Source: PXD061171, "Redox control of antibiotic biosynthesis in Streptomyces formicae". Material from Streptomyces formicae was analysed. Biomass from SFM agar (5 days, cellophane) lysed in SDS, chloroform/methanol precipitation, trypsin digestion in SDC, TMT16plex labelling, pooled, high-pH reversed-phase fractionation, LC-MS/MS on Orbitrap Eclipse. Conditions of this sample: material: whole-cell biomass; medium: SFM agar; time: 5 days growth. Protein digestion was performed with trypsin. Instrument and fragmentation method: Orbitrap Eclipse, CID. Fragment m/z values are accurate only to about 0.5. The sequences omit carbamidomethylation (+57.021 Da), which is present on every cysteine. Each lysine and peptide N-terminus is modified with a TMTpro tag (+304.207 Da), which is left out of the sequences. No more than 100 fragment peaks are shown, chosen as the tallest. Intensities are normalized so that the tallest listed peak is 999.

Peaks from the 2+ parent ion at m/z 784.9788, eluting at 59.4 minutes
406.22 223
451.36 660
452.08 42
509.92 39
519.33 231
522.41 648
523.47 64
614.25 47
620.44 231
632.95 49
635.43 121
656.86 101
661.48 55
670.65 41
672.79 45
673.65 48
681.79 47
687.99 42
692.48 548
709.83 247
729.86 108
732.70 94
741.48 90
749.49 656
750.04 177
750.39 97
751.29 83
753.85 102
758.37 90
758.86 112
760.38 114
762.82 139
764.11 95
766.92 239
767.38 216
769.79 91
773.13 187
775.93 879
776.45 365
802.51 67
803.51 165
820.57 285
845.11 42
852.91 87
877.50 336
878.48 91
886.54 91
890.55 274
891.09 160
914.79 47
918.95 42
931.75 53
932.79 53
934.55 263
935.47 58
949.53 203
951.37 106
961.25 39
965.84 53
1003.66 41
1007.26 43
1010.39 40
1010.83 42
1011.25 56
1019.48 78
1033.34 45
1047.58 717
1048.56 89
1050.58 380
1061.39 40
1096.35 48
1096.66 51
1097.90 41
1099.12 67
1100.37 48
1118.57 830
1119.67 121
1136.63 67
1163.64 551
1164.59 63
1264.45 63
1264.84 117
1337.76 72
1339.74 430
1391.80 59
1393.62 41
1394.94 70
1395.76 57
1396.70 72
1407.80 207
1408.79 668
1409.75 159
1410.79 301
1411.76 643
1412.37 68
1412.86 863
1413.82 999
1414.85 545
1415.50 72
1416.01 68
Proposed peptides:
1) TLTEQGIAK - 99%
Formula: C57[13C]14H123N13[15N]4O21
Protein: HTH tetR-type domain-containing protein (KY5_5530, A0A291QG61)
Protein positions: 24-32
Organism: Streptomyces formicae
Observed mass: 1567.943 Da
Explained peaks: b1 (406.22), y1 (451.36), b2 (519.33), y2 (522.41), y2 isotope (523.47), b3 (620.44), y3 (635.43), y4 (692.48), b4 (749.49), p-H2O^2 (775.93), y5-H2O (802.51), y5-NH3 (803.51), y5 (820.57), b5 (877.50), b5 isotope (878.48), b6 (934.55), b6 isotope (935.47), y6 (949.53), b7 (1047.58), b7 isotope (1048.56), y7 (1050.58), b8 (1118.57), b8 isotope (1119.67), y8 (1163.64), y8 isotope (1164.59)